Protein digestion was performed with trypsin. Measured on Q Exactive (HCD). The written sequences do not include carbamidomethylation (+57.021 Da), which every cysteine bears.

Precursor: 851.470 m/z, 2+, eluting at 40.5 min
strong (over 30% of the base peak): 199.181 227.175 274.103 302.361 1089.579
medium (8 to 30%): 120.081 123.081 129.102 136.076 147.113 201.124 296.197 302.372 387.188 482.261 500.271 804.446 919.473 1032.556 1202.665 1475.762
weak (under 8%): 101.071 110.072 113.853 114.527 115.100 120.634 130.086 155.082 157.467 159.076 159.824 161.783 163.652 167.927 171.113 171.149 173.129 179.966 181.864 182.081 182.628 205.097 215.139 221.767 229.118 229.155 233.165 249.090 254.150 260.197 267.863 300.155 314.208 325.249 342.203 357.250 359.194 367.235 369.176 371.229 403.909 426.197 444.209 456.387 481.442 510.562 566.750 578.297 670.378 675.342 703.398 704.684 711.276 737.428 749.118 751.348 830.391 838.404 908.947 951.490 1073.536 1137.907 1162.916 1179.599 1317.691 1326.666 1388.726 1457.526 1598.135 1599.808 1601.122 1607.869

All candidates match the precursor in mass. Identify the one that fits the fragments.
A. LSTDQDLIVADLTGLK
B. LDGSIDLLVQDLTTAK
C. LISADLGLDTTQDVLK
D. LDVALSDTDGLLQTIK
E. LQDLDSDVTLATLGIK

Candidate C. How many b and y ions match? 3 for A, 2 for B, 15 for C, 3 for D and 2 for E.

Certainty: very high
Peak assignments:
y(1) 147.113
y(2) 260.197
y(6) 703.398
y(7) 804.446
y(8) 919.473
y(9) 1032.556
y(10) 1089.579
y(11) 1202.665
y(12) 1317.691
y(13) 1388.726
y(14) 1475.762
b(2) 227.175
b(3) 314.208
b(5) 500.271
b(7) 670.378
y(1)-H2O 129.102
y(1)-NH3 130.086
b(3)-H2O 296.197
b(4)-H2O 367.235
b(5)-H2O 482.261
a(2) 199.181
internal SA 159.076
internal LG 171.113
internal IS-CO 173.129
internal IS 201.124
internal DL 229.118
internal SAD 274.103
internal ADL 300.155
internal ISAD 387.188
internal TQDV 444.209
imm(Q) 101.071